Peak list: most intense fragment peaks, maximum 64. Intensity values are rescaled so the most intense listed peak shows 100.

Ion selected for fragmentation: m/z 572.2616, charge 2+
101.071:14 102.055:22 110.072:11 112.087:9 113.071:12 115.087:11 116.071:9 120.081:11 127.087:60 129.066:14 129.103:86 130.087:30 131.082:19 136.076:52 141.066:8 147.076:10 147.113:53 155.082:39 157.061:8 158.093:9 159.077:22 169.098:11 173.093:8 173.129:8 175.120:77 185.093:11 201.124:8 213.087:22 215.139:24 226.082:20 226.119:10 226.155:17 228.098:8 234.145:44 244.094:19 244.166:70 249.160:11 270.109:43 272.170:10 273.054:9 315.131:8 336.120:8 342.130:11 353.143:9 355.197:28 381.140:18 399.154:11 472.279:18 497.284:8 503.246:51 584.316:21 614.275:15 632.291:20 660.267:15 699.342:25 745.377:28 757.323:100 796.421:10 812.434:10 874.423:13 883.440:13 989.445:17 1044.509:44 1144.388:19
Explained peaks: immonium E 102.055, a2 127.087, y1-H2O 129.103, y1-NH3 130.087, y1 147.113, b2 155.082, y2 234.145, b3 270.109, internal-PDE 342.130, b4-H2O 381.140, b4 399.154, y5 503.246, y6-H2O 614.275, y6 632.291, y7 745.377, y8 874.423, y9 989.445
Proposed sequence: GPDELEGPDSK (firm, 99%)
Explained intensity: 38%
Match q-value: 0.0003
Organism: Homo sapiens
Measured neutral mass: 1142.509 Da
Order not fixed by the main ion series: G1-P2, G7-D9

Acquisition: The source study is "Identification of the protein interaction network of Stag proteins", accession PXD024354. Sample source (organism): Homo sapiens. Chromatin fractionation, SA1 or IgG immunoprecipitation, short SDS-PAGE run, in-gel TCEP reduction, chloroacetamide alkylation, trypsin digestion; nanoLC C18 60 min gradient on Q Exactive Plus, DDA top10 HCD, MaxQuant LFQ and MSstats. Recorded for this sample: strain: HCT116 RAD21-mAID-mClover OsTIR1; material: chromatin-bound protein immunoprecipitate. For digestion, trypsin was used. Fragment peaks have been charge-reduced to 1+ wherever their charge could be determined.